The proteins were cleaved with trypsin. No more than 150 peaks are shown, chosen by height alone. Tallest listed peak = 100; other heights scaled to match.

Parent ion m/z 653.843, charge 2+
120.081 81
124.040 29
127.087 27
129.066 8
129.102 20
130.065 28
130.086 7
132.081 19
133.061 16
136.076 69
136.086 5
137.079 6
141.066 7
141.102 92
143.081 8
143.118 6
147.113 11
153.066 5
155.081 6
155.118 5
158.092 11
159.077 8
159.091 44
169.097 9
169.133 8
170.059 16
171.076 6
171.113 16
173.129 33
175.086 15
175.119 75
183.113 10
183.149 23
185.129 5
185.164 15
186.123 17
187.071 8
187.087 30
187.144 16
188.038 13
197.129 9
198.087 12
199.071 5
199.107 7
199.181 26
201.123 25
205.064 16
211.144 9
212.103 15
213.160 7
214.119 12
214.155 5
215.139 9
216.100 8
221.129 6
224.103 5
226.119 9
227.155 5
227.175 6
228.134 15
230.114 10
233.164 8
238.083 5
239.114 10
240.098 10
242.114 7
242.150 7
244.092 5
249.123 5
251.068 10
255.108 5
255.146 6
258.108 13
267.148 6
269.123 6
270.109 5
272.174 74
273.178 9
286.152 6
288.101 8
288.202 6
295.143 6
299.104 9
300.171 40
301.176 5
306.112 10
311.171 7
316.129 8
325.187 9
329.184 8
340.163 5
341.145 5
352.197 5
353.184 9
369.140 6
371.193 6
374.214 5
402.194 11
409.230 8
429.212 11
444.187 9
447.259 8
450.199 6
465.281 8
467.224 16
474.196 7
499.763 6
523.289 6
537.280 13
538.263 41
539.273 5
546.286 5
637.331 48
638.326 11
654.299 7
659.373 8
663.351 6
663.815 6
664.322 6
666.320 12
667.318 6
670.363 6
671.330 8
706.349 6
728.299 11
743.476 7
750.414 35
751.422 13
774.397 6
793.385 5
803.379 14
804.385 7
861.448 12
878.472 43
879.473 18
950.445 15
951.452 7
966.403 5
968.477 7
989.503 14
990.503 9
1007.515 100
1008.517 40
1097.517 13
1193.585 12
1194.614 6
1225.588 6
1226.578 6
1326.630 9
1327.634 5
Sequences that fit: {"LWEQLVAYER": "firm"}
Mods: none
Elemental formula: C61H91N15O17
Calculated monoisotopic mass: 1305.6717 Da
Explained intensity: 37%
Cleavages seen: 8 of 9
Protein match: Suppressor of forked domain-containing protein (PTSG_08065, F2UHW5)
Species: Salpingoeca rosetta
Precursor neutral mass: 1305.671 Da
What each peak is: y1 (175.119), y3 (467.224), y4 (538.263), y5 (637.331), y6 (750.414), y7 (878.472), y8 (1007.515), y9 (1193.585), b2 (300.171), b3 (429.212), y1-17 (158.092), y2-18 (286.152), y3-17 (450.199), y7-17 (861.448), y8-18 (989.503), a2 (272.174), int. EQL-18 (353.184), int. EQL (371.193), int. WEQ (444.187), int. LVAY (447.259), Y immonium (136.076), W immonium (159.091), Y immonium 13C (137.079), a2 13C (273.178), b2 13C (301.176), y6 13C (751.422), y7 13C (879.473), y8-18 13C (990.503), y8 13C (1008.517)